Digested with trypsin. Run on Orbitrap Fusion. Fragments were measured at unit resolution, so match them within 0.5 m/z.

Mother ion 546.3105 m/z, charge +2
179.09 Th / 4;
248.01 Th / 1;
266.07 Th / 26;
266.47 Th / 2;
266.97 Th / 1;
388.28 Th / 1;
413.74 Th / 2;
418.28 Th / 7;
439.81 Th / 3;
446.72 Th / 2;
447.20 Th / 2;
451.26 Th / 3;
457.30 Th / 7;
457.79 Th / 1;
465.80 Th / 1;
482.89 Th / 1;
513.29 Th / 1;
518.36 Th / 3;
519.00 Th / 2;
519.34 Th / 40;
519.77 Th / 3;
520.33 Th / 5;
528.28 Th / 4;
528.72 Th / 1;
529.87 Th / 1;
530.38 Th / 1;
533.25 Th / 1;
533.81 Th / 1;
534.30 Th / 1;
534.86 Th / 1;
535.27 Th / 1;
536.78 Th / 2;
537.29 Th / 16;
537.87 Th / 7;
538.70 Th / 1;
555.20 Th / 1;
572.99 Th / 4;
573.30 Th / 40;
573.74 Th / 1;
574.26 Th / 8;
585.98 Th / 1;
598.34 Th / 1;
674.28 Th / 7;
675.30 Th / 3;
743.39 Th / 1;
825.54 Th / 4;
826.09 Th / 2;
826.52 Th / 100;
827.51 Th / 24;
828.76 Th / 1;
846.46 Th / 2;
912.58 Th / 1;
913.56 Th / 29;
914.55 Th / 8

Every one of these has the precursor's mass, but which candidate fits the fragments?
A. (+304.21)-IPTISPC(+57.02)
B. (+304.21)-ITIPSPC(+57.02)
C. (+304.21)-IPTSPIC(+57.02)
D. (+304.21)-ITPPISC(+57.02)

Candidate D, (+304.21)-ITPPISC(+57.02). Per candidate, the matched b and y ions number 4 for A, 6 for B, 4 for C and 8 for D.

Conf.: 95%
Fragment matches:
179.09 y(1)
266.07 y(2)
418.28 b(1)
519.34 b(2)
537.29 p-H2O++
573.30 y(5)
674.28 y(6)
675.30 y(6) iso1
826.52 b(5)
827.51 b(5) iso1
913.56 b(6)
914.55 b(6) iso1